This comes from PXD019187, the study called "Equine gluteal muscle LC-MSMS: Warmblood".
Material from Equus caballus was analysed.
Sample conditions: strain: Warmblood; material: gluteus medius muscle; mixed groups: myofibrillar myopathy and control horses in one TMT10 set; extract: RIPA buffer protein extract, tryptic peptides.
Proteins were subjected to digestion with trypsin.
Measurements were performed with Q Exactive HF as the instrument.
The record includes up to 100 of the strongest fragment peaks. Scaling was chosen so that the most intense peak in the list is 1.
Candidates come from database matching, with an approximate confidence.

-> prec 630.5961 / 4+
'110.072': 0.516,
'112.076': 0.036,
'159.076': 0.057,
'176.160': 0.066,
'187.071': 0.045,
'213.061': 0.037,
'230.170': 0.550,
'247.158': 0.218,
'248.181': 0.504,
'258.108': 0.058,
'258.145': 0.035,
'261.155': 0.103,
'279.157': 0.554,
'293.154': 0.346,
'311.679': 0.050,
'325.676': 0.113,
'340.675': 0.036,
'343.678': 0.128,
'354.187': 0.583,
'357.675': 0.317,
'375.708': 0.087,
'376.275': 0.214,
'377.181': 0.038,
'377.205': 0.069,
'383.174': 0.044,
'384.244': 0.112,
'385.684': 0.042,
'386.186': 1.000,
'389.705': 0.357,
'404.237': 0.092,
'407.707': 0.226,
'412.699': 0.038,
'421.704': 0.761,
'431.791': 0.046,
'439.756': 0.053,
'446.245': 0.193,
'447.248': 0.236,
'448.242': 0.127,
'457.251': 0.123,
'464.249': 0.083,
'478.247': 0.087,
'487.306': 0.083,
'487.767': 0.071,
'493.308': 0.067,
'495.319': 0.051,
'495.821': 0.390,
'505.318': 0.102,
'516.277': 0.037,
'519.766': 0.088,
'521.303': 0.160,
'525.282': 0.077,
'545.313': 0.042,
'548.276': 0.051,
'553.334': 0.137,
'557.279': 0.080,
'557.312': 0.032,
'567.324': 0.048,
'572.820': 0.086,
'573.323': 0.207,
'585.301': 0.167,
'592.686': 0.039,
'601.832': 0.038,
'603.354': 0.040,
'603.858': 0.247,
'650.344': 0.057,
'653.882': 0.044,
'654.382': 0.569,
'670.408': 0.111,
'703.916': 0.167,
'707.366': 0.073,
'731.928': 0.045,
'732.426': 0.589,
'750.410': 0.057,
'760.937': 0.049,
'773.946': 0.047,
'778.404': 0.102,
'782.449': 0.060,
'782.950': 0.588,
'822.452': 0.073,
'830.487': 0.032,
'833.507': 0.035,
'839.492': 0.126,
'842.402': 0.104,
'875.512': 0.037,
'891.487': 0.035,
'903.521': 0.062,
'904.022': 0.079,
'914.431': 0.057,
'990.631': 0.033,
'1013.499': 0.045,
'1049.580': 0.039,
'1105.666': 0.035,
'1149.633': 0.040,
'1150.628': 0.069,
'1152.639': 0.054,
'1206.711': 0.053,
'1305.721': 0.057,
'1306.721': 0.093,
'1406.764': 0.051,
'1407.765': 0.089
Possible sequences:
1. [+229.1629]-M[+15.9949]AHEGALTGVTTDQK[+229.1629]EK[+229.1629] (confident)
Modifications: a TMT 6/10/11-plex tag on the N-terminus, oxidation on M1, a TMT 6/10/11-plex tag on K15 and a TMT 6/10/11-plex tag on K17; Monoisotopic mass: 2518.3670 Da; Error: -4.6 ppm; Cleavages seen: 16 of 16; From protein: Titin (TTN, A0A5F5PKC5); Species: Equus caballus; Observed mass: 2518.355 Da; Residues the ladder does not order: none
Peak labels: 110.072 = immonium H | 159.076 = internal-TG | 187.071 = internal-EG | 230.170 = intact tag | 258.108 = internal-EGA | 258.145 = internal-TGV | 293.154 = b3 2+ | 357.675 = b4 2+ | 376.275 = y1 | 377.181 = b5-H2O 2+ | 377.205 = b1 | 384.244 = b2-CH4SO | 386.186 = b5 2+ | 412.699 = b6-H2O 2+ | 421.704 = b6 2+ | 431.791 = y3 2+ | 448.242 = b2 | 478.247 = b7 2+ | 487.306 = y2-H2O | 495.821 = y4 2+ | 505.318 = y2 | 519.766 = b8-H2O 2+ | 521.303 = b3-CH4SO | 548.276 = b9-H2O 2+ | 553.334 = y5 2+ | 557.279 = b9 2+ | 585.301 = b3 | 603.858 = y6 2+ | 650.344 = b4-CH4SO | 654.382 = y7 2+ | 703.916 = y8 2+ | 707.366 = b5-CH4SO | 732.426 = y9 2+ | 773.946 = y10-H2O 2+ | 778.404 = b6-CH4SO | 782.950 = y10 2+ | 830.487 = y11-H2O 2+ | 839.492 = y11 2+ | 842.402 = b6 | 891.487 = b7-CH4SO | 903.521 = y13 2+ | 904.022 = y13 2+ iso1 | 990.631 = y4 | 1105.666 = y5 | 1206.711 = y6